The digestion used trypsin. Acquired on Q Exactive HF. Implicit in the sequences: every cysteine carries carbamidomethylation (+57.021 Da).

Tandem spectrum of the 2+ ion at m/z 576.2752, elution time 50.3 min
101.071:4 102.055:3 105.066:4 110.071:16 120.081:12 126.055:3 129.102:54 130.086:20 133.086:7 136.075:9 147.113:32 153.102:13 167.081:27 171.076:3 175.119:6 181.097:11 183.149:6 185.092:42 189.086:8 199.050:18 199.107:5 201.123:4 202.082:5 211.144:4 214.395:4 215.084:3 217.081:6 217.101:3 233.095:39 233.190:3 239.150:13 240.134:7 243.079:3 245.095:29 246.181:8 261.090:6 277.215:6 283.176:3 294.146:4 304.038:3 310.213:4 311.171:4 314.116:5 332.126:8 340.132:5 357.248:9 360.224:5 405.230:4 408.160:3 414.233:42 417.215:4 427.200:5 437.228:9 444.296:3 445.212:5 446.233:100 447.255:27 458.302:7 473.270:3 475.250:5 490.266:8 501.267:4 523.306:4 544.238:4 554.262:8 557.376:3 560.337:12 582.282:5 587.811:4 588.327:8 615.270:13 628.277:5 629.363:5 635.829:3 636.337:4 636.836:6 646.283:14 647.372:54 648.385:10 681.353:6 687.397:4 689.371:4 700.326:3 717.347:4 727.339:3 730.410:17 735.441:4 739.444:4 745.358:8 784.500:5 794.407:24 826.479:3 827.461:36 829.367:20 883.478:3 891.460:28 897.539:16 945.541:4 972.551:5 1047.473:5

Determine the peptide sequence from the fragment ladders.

The precursor, m/z 576.2752 with charge state 2+, has neutral mass 1150.536 Da.

Series: y; read from: C-terminus; start: water plus a proton (19.018):
y1 147.113: +128.095 = K
y2 246.181: +99.068 = V
y3 360.224: +114.043 = N
y4 447.255: +87.031 = S
y5 560.337: +113.082 = L/I
y6 647.372: +87.035 = S
y7 794.407: +147.035 = M(+15.99)
y8 891.460: +97.053 = P
Difference between MH+ and the last y ion: 260.08 = maybe E + M; order not shown

These steps get as far as <260.08>PM(ox)SLSNVK, leaving the gaps open. L is written for L/I.

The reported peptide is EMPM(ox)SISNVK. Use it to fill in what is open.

EM accounts for the 260.08 gap (calc. 260.083).
The whole peptide comes to 1150.536 Da, against 1150.536 measured.

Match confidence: near certain
Fragment matches: 446.233 y8++; 647.372 y6+; 129.102 y1-H2O+; 414.233 y8-CH4SO++; 233.095 a2+; 827.461 y8-CH4SO+; 147.113 y1+; 891.460 y8+; 447.255 y4+; 794.407 y7+; 130.086 y1-NH3+; 730.410 y7-CH4SO+; 646.283 internal PM(ox)SISN; 560.337 y5+; 437.228 y8-H2O++; 332.126 internal PM(ox)S; 246.181 y2+; 261.090 b2+; 445.212 internal PM(ox)SI; 314.116 internal PM(ox)S-H2O; 629.363 y6-H2O+; 340.132 b3-H2O+; 360.224 y3+; 243.079 b2-H2O+; 102.055 a1+